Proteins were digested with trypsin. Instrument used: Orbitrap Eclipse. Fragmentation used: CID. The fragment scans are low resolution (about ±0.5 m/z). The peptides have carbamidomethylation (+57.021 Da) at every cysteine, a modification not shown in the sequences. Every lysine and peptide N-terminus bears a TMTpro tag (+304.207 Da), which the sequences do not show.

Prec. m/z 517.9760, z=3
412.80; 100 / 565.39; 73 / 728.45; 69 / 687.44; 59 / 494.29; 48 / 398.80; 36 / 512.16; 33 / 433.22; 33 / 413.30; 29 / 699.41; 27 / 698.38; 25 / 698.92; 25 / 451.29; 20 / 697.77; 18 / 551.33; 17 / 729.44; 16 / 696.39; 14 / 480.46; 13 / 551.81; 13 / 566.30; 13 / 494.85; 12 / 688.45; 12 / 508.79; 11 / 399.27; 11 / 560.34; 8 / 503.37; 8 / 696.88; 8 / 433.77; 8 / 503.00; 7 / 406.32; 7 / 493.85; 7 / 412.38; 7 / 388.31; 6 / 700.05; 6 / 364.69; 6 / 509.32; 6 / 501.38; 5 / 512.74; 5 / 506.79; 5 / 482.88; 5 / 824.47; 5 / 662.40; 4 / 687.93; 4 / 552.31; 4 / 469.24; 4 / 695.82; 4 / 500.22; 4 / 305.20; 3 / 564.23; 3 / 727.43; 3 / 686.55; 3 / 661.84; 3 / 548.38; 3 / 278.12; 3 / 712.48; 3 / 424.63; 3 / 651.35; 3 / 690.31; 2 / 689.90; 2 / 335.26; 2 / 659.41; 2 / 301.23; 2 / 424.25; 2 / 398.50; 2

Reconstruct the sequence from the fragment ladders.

The precursor sits at m/z 517.9760 with charge 3+, so the neutral mass is 1550.906 Da.

Starting from water plus a proton (19.018), the y series reads from the C-terminus:
y1 451.29: +432.27 = K(+304.21)
y2 565.39: +114.10 = N
y3 728.45: +163.06 = Y
Interval from the last y ion to the full peptide (MH+): 823.46 = a gap, perhaps K(+304.21) + S, after taking off the terminal +304.21

b ions, from the N-terminus, starting at a proton (1.007):
b1 406.32: +405.31 = T with the terminal +304.21
b ion 687.44: +281.12 = a gap that this step does not resolve
b ion 824.47: +137.03 = H
Subtracting water and the last b ion from MH+: 709.43 = a gap that this step does not resolve

Together the steps give T[281.12]HYNK, with each open stretch written as its mass.

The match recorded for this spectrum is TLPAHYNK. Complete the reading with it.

281.12 = LPA (calculated 281.174)
Its calculated mass is 1550.907 Da, and the precursor gives 1550.906.

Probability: 99%
What each peak is: 451.29 is y1, 565.39 is y2, 728.45 is y3, 406.32 is b1, 687.44 is b4, 824.47 is b5, 412.80 is b5(2+), 494.29 is b6(2+), 551.33 is b7(2+), 501.38 is b2-18, 433.22 is y4(2+) or y1-18, 512.16 is prec-18(3+), 566.30 is y2+i, 729.44 is y3+i